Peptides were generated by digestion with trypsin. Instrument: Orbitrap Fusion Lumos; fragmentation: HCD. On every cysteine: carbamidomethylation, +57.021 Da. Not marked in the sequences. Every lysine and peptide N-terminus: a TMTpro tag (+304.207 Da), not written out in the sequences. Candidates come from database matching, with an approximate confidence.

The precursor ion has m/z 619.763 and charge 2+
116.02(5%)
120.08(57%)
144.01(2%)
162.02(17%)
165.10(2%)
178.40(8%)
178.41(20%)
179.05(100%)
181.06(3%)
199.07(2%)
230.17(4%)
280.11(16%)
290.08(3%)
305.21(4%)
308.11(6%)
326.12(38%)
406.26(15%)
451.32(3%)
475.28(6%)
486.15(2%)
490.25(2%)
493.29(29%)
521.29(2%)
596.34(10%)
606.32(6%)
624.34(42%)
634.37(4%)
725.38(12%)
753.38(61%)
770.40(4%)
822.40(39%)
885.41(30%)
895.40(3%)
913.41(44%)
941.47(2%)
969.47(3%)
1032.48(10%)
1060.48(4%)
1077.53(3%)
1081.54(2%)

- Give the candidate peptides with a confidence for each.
  #1 TSMECFC (99%)

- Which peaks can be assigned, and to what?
  179.05 -> y1+, 326.12 -> y2+, 486.15 -> y3+, 406.26 -> b1+, 493.29 -> b2+, 624.34 -> b3+, 753.38 -> b4+, 913.41 -> b5+, 1060.48 -> b6+, 308.11 -> y2-H2O+, 475.28 -> b2-H2O+, 606.32 -> b3-H2O+, 895.40 -> b5-H2O+, 596.34 -> a3+, 725.38 -> a4+, 885.41 -> a5+, 1032.48 -> a6+, 290.08 -> int. EC, 120.08 -> imm(F), 305.21 -> tag ion

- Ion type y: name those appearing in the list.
  y1, y2 and y3.